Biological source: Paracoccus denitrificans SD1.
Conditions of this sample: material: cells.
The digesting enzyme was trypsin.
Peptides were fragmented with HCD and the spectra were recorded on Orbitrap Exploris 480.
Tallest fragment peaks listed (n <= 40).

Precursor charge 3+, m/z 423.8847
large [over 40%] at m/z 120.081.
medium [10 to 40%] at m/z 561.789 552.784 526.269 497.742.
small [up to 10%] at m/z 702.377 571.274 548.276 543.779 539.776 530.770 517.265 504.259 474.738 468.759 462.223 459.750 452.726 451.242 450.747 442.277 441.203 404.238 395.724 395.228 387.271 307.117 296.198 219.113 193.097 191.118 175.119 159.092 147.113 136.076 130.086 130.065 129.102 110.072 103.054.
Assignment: no confident match
Measured neutral mass: 1268.632 Da